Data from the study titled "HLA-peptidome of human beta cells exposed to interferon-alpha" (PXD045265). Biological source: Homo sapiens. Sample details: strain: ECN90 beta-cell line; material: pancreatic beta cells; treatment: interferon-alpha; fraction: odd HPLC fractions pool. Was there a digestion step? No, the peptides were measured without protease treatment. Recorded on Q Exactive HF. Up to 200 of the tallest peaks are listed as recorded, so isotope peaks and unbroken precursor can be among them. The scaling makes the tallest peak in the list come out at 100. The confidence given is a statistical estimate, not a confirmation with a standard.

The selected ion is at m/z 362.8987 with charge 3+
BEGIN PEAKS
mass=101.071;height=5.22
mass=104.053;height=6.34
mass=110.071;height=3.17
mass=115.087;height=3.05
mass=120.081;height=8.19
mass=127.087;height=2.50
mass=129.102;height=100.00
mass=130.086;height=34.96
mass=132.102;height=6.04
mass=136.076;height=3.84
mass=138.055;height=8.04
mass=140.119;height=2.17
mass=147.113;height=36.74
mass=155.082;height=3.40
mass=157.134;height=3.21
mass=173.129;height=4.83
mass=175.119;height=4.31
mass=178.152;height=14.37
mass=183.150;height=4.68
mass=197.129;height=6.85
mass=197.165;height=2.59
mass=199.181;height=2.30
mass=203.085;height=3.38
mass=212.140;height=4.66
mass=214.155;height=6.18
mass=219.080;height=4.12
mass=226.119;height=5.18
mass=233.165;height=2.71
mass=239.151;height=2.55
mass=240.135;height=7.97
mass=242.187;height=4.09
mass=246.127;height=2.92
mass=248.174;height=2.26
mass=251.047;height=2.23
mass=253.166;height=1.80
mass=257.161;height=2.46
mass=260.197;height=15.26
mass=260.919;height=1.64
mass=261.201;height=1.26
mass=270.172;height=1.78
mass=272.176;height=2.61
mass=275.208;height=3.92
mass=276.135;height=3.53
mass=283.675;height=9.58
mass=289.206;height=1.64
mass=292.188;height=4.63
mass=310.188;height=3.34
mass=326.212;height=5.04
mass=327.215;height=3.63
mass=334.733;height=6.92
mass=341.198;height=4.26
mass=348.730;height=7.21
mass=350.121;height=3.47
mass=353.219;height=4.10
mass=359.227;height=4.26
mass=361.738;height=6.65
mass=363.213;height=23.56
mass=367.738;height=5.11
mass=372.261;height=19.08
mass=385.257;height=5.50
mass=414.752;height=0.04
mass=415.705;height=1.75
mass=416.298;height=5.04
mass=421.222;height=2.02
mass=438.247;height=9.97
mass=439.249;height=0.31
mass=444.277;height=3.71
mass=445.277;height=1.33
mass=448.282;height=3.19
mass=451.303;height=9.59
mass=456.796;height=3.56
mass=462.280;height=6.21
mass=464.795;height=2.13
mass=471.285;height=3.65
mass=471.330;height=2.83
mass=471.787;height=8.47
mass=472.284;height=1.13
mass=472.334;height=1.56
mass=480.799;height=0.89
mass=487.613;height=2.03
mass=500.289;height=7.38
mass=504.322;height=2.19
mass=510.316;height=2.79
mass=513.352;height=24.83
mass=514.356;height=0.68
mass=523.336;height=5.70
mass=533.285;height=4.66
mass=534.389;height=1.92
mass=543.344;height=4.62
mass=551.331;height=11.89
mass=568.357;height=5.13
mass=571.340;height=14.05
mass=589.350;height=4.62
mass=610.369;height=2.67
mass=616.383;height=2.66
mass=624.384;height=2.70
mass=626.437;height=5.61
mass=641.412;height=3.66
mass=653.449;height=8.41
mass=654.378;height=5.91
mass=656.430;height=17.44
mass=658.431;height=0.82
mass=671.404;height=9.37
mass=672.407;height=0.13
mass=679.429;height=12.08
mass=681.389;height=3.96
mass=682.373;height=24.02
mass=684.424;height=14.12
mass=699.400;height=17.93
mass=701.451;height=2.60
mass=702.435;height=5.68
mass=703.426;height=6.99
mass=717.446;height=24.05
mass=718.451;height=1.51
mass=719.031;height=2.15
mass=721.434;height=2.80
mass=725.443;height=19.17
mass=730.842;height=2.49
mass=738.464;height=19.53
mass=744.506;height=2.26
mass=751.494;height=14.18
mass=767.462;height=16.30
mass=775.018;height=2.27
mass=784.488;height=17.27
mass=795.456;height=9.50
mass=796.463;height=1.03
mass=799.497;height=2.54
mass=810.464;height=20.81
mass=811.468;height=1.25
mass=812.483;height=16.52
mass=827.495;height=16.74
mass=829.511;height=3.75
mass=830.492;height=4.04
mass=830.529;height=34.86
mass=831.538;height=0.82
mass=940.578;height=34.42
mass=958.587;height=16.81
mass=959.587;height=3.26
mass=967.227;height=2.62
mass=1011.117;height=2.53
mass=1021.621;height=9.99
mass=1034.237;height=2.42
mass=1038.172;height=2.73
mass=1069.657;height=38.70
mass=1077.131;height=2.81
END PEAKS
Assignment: KQLGRIMLK
Reliability: 0.99
PTMs: none
Elemental formula: C48H91N15O11S
Calculated mass: 1085.6743 Da
Bond coverage: 7 of 8
Source protein: Small nuclear ribonucleoprotein E (SNRPE, P62304)
Location: 72-80
Taxon: Homo sapiens
Precursor neutral mass: 1085.674 Da
Order not fixed by the main ion series: G4-R5
Ions assigned:
- 129.102: y1-H2O
- 147.113: y1
- 130.086: y1-NH3
- 830.529: y7
- 940.578: b8
- 717.446: y6
- 810.464: b7-NH3
- 958.587: y8
- 827.495: b7
- 260.197: y2
- 679.429: b6-NH3
- 283.675: b5-NH3²⁺
- 120.081: b2-H2O²⁺
- 240.135: b2-NH3
- 348.730: b6²⁺
- 104.053: M immonium
- 462.280: b8-NH3²⁺
- 101.071: Q immonium
- 292.188: b5²⁺
- 359.227: y6²⁺
- 353.219: b3-NH3
- 242.187: y2-H2O
- 471.285: y8-NH3²⁺
- 327.215: internal-LGR
- 959.587: y8 iso1
- 239.151: b2-H2O
- 799.497: a7
- 257.161: b2
- 504.322: y4
- 718.451: y6 iso1
- 261.201: y2 iso1
- 811.468: b7-NH3 iso1
- 831.538: y7 iso1